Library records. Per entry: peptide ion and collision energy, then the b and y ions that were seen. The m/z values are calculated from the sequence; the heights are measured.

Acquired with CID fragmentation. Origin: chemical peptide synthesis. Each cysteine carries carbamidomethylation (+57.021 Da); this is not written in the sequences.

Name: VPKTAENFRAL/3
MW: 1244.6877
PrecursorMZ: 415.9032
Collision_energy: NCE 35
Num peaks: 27
132.102 1 y1
180.124 1 y3++
197.128 1 b2
203.139 1 y2
249.158 1 b5++
253.658 1 y4++
310.679 2 y5++
313.679 2 b6++
325.223 1 b3
359.240 2 y3
370.701 1 b7++
375.201 1 y6++
410.719 1 y7++
444.235 1 b8++
461.243 1 y8++
497.308 1 b5
506.309 4 y4
522.285 1 b9++
525.291 13 y9++
557.804 2 b10++
573.817 100 y10++
620.352 3 y5
626.351 1 b6
740.394 1 b7
749.394 1 y6
820.431 1 y7
921.479 1 y8

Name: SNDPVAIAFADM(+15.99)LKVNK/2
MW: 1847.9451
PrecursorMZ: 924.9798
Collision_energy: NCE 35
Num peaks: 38
261.156 2 y2
317.109 2 b3
360.224 7 y3
414.162 2 b4
488.319 7 y4
513.230 8 b5
541.289 3 y9++
584.267 12 b6
601.403 6 y5
633.350 6 y11++
668.868 4 y12++
697.352 31 b7
718.403 4 y13++
745.371 5 b14++
748.439 26 y6
766.929 100 y14++
768.389 18 b8
824.442 11 y15++
851.927 6 b16++
863.466 12 y7
881.464 10 y16++
915.457 60 b9
934.503 11 y8
986.494 6 b10
1081.571 28 y9
1101.521 10 b11
1152.608 68 y10
1248.557 5 b12
1265.692 25 y11
1336.729 18 y12
1361.641 6 b13
1435.798 2 y13
1489.736 6 b14
1532.850 3 y14
1588.804 10 b15
1647.877 1 y15
1702.847 3 b16
1761.920 1 y16

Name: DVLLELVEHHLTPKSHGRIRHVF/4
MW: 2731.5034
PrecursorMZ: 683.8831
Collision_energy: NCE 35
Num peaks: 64
186.776 1 y4+++
215.103 41 b2
224.471 1 y5+++
265.155 1 y2
276.505 1 y6+++
295.512 1 y7+++
328.187 63 b3
336.203 1 y5++
341.198 2 y8+++
370.209 2 y9+++
402.214 5 y3
414.254 2 y6++
441.271 21 b4
442.764 7 y7++
445.258 1 y11+++
467.258 3 b12+++
478.941 13 y12+++
499.608 3 b13+++
511.294 7 y8++
516.635 5 y13+++
524.787 5 b9++
542.307 11 b14+++
554.810 10 y9++
558.315 3 y4
570.313 46 b5
571.317 20 b15+++
593.317 13 b10++
618.857 9 y10++
649.859 20 b11++
667.384 93 y11++
671.399 5 y5
683.397 1 b6
688.045 2 b18+++
700.383 26 b12++
717.907 100 y12++
748.909 5 b13++
774.450 79 y13++
777.773 10 b20+++
782.466 13 b7
812.956 7 b14++
823.459 3 b21+++
827.500 6 y6
842.979 88 y14++
856.473 8 b15++
856.482 8 b22+++
884.521 4 y7
911.508 48 y15++
911.508 48 b8
925.002 5 b16++
953.513 1 b17++
976.030 20 y16++
1021.580 2 y8
1025.564 11 y17++
1031.563 1 b18++
1048.567 6 b9
1082.106 6 y18++
1108.612 1 y9
1146.627 3 y19++
1185.626 5 b10
1234.685 1 b21++
1236.707 1 y10
1259.711 1 y21++
1298.710 3 b11
1399.758 1 b12